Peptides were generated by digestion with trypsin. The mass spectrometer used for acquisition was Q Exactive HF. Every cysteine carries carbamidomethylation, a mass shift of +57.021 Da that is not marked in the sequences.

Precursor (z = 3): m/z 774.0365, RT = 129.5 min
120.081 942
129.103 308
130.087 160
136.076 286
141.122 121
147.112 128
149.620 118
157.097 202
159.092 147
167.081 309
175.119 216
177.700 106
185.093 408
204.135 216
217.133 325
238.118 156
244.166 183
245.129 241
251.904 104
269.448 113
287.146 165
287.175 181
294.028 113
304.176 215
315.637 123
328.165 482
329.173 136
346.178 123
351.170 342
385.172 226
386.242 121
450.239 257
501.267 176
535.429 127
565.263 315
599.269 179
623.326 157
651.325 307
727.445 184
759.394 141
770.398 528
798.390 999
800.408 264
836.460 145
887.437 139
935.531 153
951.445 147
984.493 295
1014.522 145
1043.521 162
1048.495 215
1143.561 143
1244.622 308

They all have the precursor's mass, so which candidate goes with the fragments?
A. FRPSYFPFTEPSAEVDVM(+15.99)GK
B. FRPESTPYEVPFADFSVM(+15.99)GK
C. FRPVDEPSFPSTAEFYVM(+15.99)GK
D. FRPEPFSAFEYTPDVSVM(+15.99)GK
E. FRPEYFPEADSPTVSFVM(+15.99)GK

A, namely FRPSYFPFTEPSAEVDVM(+15.99)GK.

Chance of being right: 99%
Labelled peaks: 120.08 (imm(F)) | 129.10 (y1-H2O) | 130.09 (y1-NH3) | 136.08 (imm(Y)) | 147.11 (y1) | 204.14 (y2) | 287.15 (b2-NH3) | 304.18 (b2) | 328.17 (int PFT-H2O) | 346.18 (int PFT) | 351.17 (y3) | 385.17 (int EPSA) | 386.24 (y4-CH4SO) | 450.24 (y4) | 501.27 (y5-CH4SO) | 565.26 (y5) | 599.27 (int PSAEVD) | 623.33 (a5) | 651.33 (b5) | 770.40 (a6) | 798.39 (b6) | 800.41 (y8-CH4SO) | 951.45 (y9) | 984.49 (y10-CH4SO) | 1048.50 (y10) | 1143.56 (b9)